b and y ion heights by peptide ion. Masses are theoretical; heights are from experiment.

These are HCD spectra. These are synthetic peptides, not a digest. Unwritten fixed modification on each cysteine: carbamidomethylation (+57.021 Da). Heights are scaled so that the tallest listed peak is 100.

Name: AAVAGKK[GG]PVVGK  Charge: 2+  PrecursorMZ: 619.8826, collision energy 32
143.0815 15 b2
147.1128 8 y1
204.1343 48 y2
242.1499 46 b3
303.2027 24 y3
313.1870 9 b4
370.2085 4 b5
402.2711 2 y4
435.2820 6 y7++
463.7927 21 y8++
498.3035 4 b6
499.3239 100 y5
518.3191 1 b10++
548.8455 39 y10++
584.3641 12 y11++
740.4413 20 b7
741.4617 27 y6
869.5567 12 y7
926.5782 49 y8
936.5625 12 b9
997.6153 53 y9
1035.6310 22 b10
1092.6523 4 b11
1096.6837 10 y10

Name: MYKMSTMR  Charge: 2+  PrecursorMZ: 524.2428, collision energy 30
175.1190 8 y1
295.1111 9 b2
377.1909 43 y6++
407.2071 5 y3
423.2061 5 b3
458.7226 22 y7++
494.2391 39 y4
554.2465 7 b4
625.2796 100 y5
753.3746 75 y6
916.4379 24 y7

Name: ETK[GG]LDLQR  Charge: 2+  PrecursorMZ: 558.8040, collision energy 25
175.1190 24 y1
231.0975 6 b2
303.1775 25 y2
416.2616 38 y3
443.7589 58 y6++
473.2354 19 b3
494.2827 25 y7++
531.2885 100 y4
586.3195 4 b4
644.3726 99 y5
701.3464 4 b5
814.4305 2 b6
886.5105 22 y6
942.4891 2 b7

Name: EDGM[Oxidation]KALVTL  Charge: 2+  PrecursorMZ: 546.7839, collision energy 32
132.1019 34 y1
233.1496 100 y2
245.0768 5 b2
302.0983 6 b3
324.6365 1 b6++
332.2180 2 y3
449.1337 4 b4
481.2366 2 b9++
577.2286 3 b5
644.4341 2 y6
648.2657 10 b6
761.3498 22 b7
848.4910 3 y8
860.4182 20 b8
961.4659 5 b9

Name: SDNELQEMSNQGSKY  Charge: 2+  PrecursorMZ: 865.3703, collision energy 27
182.0812 3 y1
203.0663 13 b2
310.1761 24 y2
317.1092 26 b3
397.2082 13 y3
446.1518 98 b4
454.2296 46 y4
559.2358 41 b5
582.2882 18 y5
586.2560 2 y10++
642.7981 3 y11++
687.2944 21 b6
696.3311 30 y6
764.3408 3 y13++
783.3632 81 y7
816.3370 22 b7
914.4036 72 y8
947.3775 11 b8
1034.4095 3 b9
1043.4463 99 y9
1148.4524 2 b10
1171.5048 100 y10
1276.5110 5 b11
1284.5889 54 y11
1333.5325 2 b12
1413.6315 9 y12

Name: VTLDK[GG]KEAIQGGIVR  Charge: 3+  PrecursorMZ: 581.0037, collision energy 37
175.1190 29 y1
201.1234 30 b2
274.1874 13 y2
387.2714 4 y3
429.2344 2 b4
444.2929 13 y4
500.2771 6 b8++
501.3144 89 y5
535.8195 9 y10++
629.3729 100 y6
656.8884 22 y11++
671.3723 2 b5
714.4019 15 y12++
742.4570 34 y7
770.9439 10 y13++
813.4941 49 y8
821.4678 7 y14++
928.5098 3 b7
942.5367 64 y9
999.5469 4 b8
1070.6317 35 y10
1312.7695 1 y11
1427.7965 3 y12

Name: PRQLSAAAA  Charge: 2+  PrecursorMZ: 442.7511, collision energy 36
161.0921 45 y2
248.1555 3 b4++
254.1611 12 b2
291.6715 13 b5++
327.1901 13 b6++
362.7086 4 b7++
382.2197 8 b3
495.3038 8 b4
582.3358 24 b5
653.3729 100 b6
724.4100 84 b7
795.4471 8 b8

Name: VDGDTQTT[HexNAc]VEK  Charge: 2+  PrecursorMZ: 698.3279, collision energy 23
147.1128 11 y1
215.1026 100 b2
272.1241 18 b3
276.1554 12 y2
375.2238 5 y3
387.1510 44 b4
488.1987 18 b5
591.2802 3 y9++
616.2573 15 b6
679.3509 13 y4
780.3986 30 y5
908.4571 33 y6
1009.5048 44 y7
1124.5317 4 y8
1181.5532 78 y9
1296.5802 26 y10

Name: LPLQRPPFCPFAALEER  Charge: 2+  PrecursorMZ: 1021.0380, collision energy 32
175.1190 67 y1
304.1616 67 y2
608.3879 83 b5
717.3477 33 y12++
1433.6882 100 y12
1737.9146 17 b15

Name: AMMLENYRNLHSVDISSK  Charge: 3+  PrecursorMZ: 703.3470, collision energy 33
147.1128 45 y1
203.0849 100 b2
234.1448 45 y2
321.1768 61 y3
334.1254 34 b3
434.2609 53 y4
436.7273 7 y8++
549.2878 32 y5
628.3413 7 y11++
648.3563 18 y6
687.3263 15 b11++
709.8730 7 y12++
730.8423 11 b12++
735.3883 49 y7
766.8944 28 y13++
831.4157 48 y14++
837.8900 21 b14++
872.4472 19 y8
887.9578 77 y15++
937.9480 5 b16++
953.4780 65 y16++
1123.5023 13 b9
1236.5864 17 b10

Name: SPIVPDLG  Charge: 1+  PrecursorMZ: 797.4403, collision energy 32
185.0921 17 b2
189.1234 4 y2
298.1761 100 b3
304.1503 4 y3
397.2445 37 b4
401.2031 60 y4
500.2715 9 y5
609.3243 1 b6
722.4083 2 b7

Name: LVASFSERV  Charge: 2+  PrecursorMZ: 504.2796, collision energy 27
213.1598 32 b2
284.1969 5 b3
319.1689 1 y5++
371.2289 1 b4
398.2034 1 y7++
490.2620 8 y4
637.3304 10 y5
724.3624 23 y6
795.3995 100 y7
894.4680 7 y8